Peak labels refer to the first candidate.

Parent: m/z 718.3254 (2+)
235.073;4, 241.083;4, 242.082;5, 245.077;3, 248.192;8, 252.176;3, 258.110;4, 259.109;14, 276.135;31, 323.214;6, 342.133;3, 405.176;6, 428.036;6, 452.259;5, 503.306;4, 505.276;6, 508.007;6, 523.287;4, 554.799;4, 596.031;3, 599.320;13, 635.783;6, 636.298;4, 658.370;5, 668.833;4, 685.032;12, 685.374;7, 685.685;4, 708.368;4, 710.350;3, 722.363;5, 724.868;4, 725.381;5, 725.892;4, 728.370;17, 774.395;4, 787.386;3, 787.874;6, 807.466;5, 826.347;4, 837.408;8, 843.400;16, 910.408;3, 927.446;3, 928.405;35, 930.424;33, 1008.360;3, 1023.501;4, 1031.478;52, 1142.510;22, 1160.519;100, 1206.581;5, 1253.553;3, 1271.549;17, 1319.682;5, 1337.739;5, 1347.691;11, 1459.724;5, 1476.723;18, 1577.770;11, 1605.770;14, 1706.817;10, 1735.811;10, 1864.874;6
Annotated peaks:
* 252.176 = y2 +AR[Label:13C(6)]
* 323.214 = y3 +A
* 452.259 = y4 +E
* 599.320 = y5 +F
* 728.370 = y6 +E
* 843.400 = y7 +D
* 930.424 = y8 +S
* 1031.478 = y9 +T
* 1160.519 = y10 +E
* 276.135 = b2 +FQ
* 405.176 = b3 +E
* 710.350 = y6-H2O
* 1142.510 = y10-H2O
* 1271.549 = y11-NH3
* 635.783 = y11-H2O++
* 259.109 = b2-NH3
* 245.077 = internal DE
* 258.110 = internal QE
Potential peptides:
1) FQETSDEFEAAR[Label:13C(6)] (very high, 99%)
Modifications: a heavy SILAC label on R12
Monoisotopic mass: 1434.6359 Da
Error: +0.3 ppm
Cleavages seen: 9 of 11
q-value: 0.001
Order taken from the database: F1-Q2, A11-R12

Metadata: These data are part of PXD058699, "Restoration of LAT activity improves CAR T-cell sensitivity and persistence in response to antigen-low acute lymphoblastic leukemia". Organism: Homo sapiens. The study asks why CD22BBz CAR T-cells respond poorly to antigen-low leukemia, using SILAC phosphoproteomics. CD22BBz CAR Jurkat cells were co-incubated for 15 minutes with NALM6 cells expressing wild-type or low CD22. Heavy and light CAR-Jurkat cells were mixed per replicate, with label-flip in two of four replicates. The enzyme used for digestion was trypsin. The measurements were made on Q Exactive HF-X. The peak lists were processed by MaxQuant, which moves fragments of known charge to their 1+ m/z.